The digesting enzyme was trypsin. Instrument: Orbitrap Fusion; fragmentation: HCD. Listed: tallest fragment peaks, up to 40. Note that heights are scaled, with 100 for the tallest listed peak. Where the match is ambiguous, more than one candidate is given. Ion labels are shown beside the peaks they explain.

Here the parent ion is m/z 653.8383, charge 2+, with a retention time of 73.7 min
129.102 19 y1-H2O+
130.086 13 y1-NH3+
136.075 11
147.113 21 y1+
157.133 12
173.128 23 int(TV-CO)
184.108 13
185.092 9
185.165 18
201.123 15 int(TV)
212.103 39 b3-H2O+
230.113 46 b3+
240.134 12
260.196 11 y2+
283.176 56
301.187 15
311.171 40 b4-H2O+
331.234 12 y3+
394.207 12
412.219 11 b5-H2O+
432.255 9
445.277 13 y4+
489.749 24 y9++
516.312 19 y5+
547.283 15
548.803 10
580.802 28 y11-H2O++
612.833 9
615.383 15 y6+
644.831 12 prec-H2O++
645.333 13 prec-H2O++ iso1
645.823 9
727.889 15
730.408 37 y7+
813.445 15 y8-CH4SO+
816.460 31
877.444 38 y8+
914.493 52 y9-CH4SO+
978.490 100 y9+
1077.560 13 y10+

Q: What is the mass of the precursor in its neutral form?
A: Multiplying (m/z − 1.00728) by 2 gives a neutral mass of 1305.662 Da.

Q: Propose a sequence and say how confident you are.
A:
1) AGTVTM[Oxidation]DVANAIK, probability 99%

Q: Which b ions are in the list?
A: b3.